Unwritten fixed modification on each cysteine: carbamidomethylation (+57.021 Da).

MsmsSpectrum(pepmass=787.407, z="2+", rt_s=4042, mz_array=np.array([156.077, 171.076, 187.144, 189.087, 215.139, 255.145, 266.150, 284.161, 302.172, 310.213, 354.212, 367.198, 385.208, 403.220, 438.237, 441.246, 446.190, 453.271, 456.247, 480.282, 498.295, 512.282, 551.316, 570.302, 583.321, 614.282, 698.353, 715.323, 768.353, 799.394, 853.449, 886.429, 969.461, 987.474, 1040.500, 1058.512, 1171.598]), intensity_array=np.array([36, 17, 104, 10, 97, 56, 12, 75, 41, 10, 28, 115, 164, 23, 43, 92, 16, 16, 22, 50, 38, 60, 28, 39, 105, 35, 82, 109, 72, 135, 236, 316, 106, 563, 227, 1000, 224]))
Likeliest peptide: TLSTIATSTDAASVVH (0.99)
Modifications: none | Elemental formula: C66H112N18O26 | Theoretical neutral mass: 1572.7995 Da | Cleavages seen: 14 of 15 | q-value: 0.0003 | Peptide ends: one end was not made by the enzyme | Residues the ladder does not order: T1-L2
Assigned peaks:
mz,ion
156.077,y_1
171.076,int(ST-H2O)
187.144,a_2
189.087,int(ST)
215.139,b_2
255.145,y_2
284.161,b_3-H2O
302.172,b_3
354.212,y_3
385.208,b_4-H2O
403.220,b_4
441.246,y_4
498.295,b_5-H2O
512.282,y_5
583.321,y_6
698.353,y_7
799.394,y_8
886.429,y_9
969.461,y_10-H2O
987.474,y_10
1040.500,y_11-H2O
1058.512,y_11
1171.598,y_12

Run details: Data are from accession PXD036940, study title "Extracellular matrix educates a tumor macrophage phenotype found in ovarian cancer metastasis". Species: Homo sapiens. Digestion was done with trypsin. Acquired on Q Exactive.